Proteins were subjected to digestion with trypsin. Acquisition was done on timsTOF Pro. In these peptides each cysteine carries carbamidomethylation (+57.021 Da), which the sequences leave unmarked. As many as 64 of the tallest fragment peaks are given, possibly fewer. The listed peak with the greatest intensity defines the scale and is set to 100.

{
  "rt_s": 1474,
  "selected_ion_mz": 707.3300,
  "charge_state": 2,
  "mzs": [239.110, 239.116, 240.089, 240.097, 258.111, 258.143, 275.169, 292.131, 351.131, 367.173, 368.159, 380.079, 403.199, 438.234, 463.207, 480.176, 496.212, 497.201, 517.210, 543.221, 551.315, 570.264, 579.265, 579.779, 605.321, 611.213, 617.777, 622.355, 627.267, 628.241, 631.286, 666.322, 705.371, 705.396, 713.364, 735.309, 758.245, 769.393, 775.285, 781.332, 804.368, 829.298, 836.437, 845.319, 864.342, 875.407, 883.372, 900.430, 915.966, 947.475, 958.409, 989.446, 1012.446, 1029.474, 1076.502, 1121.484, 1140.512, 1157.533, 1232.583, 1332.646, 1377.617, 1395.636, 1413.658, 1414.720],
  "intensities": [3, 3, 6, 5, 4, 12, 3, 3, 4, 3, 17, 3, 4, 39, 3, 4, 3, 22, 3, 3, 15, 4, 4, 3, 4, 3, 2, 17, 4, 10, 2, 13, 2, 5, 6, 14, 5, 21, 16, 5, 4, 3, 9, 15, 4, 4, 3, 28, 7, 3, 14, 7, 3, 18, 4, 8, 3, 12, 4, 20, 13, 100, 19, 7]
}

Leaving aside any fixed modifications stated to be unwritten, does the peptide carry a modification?
Yes, it is modified: oxidation on M6.

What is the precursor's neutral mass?
Evaluating 2 × (m/z − 1.00728) gives 1412.645 Da.

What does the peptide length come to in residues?
Its length is 11 residues.

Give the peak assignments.
275.169: y2, 438.234: y3, 551.315: y4, 622.355: y5, 769.393: y6, 900.430: y7, 1029.474: y8, 1157.533: y9, 579.265: y9^2, 258.143: y2-NH3, 605.321: y5-NH3, 705.396: y6-CH4SO, 836.437: y7-CH4SO, 1012.446: y8-NH3, 1140.512: y9-NH3, 570.264: y9-H2O^2, 239.116: b2-H2O, 240.097: b2-NH3, 367.173: b3-H2O, 368.159: b3-NH3, 496.212: b4-H2O, 497.201: b4-NH3, 628.241: b5-NH3, 845.319: b7-H2O, 958.409: b8-H2O, 1121.484: b9-H2O, 292.131: internal-YQ, 463.207: internal-MM(ox)AL, 517.210: internal-QQEM

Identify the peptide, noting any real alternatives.
QQQEMM(ox)ALYQK [99%]